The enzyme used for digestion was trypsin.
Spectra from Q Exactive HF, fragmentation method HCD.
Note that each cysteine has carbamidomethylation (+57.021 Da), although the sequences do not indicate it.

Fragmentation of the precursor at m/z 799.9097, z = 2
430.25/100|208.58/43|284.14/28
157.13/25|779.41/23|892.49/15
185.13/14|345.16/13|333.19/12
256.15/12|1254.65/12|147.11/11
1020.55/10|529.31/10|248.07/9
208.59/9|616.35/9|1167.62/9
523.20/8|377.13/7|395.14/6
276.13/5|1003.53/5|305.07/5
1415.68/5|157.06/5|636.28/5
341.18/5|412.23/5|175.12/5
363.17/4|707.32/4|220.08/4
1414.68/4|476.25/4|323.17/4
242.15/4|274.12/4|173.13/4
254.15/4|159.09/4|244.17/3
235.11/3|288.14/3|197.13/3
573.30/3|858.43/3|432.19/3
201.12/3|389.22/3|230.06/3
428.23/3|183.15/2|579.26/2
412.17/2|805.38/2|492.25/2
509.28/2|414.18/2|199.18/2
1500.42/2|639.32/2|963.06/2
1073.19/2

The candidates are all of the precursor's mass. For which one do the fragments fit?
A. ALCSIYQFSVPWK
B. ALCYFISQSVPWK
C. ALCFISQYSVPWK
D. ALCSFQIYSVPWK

D, namely ALCSFQIYSVPWK.

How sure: near certain
Ion assignments: 147.11 (y(1)), 333.19 (y(2)), 430.25 (y(3)), 529.31 (y(4)), 616.35 (y(5)), 779.41 (y(6)), 892.49 (y(7)), 1020.55 (y(8)), 1167.62 (y(9)), 1254.65 (y(10)), 1414.68 (y(11)), 185.13 (b(2)), 345.16 (b(3)), 432.19 (b(4)), 579.26 (b(5)), 707.32 (b(6)), 412.23 (y(3)-H2O), 1003.53 (y(8)-NH3), 414.18 (b(4)-H2O), 157.13 (a(2)), 197.13 (VP internal), 220.08 (CS-CO internal), 230.06 (CS-H2O internal), 235.11 (SF internal), 242.15 (QI internal), 248.07 (CS internal), 256.15 (PW-CO internal), 274.12 (LC internal), 276.13 (FQ internal), 284.14 (PW internal), 363.17 (SFQ internal), 377.13 (CSF-H2O internal), 389.22 (FQI internal), 395.14 (CSF internal), 476.25 (SFQI internal), 492.25 (QIYS internal), 523.20 (CSFQ internal), 159.09 (W immonium), 1415.68 (y(11) isotope)